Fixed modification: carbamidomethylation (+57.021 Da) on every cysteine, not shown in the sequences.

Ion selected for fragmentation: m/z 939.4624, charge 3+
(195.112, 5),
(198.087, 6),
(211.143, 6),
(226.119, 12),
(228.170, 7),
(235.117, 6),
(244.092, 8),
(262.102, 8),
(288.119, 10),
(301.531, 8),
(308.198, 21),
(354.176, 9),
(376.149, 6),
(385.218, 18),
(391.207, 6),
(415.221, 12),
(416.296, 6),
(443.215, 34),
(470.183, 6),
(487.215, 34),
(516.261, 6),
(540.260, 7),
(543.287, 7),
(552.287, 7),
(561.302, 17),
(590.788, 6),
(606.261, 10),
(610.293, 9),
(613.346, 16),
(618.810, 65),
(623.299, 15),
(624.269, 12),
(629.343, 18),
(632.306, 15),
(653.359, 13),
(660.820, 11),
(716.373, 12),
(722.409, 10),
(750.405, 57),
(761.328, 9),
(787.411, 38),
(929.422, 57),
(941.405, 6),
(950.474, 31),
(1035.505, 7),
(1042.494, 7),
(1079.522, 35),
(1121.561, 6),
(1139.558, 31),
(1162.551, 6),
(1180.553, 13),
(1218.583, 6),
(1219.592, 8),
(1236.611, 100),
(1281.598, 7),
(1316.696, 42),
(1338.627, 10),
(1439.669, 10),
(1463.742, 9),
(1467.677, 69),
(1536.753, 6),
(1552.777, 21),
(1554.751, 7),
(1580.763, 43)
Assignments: 262.102 y(2) +QD, 487.215 y(4) +PQ, 624.269 y(5) +H, 761.328 y(6) +H, 929.422 y(8) +PA, 1042.494 y(9) +I, 1139.558 y(10) +P, 1236.611 y(11) +P, 618.810 y(11)++, 385.218 b(3) +RID, 516.261 b(4) +M, 629.343 b(5) +L, 716.373 b(6) +S, 787.411 b(7) +A, 950.474 b(8) +Y, 1079.522 b(9) +E, 540.260 b(9)++, 1180.553 b(10) +T, 590.788 b(10)++, 1281.598 b(11) +T, 1338.627 b(12) +G, 1467.677 b(13) +E, 1580.763 b(14) +L, 244.092 y(2)-H2O, 470.183 y(4)-NH3, 606.261 y(5)-H2O, 1121.561 y(10)-H2O, 1218.583 y(11)-H2O, 1219.592 y(11)-NH3, 610.293 y(11)-NH3++, 1162.551 b(10)-H2O, 632.306 b(11)-H2O++, 660.820 b(12)-H2O++, 195.112 int PP, 211.143 int LP, 226.119 int PQ, 235.117 int HP, 288.119 int TGE, 308.198 int LPP, 354.176 int PQQ, 443.215 int PAHH, 613.346 int PPIPAH
Likeliest peptide: RIDMLSAYETTGELPPIPAHHPQQD (confident, 99%)
Chemical formula: C123H190N34O40S
Calculated monoisotopic mass: 2815.3599 Da
Precursor mass error: +1.9 ppm
Bond coverage: 19 of 24
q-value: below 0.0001
Neutral mass: 2815.365 Da
Residues whose order the peaks leave open: R1-D3, P18-A19, P22-Q23, Q24-D25

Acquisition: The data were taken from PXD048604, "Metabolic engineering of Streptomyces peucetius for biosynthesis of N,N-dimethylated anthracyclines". The sample originates from Streptomyces peucetius subsp. caesius. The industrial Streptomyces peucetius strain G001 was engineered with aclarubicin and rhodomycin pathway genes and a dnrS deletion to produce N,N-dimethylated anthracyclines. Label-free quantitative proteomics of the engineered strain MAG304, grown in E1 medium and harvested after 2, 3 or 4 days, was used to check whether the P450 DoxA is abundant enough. The protease here was trypsin. Peptides were fragmented with HCD and the spectra were recorded on Q Exactive HF.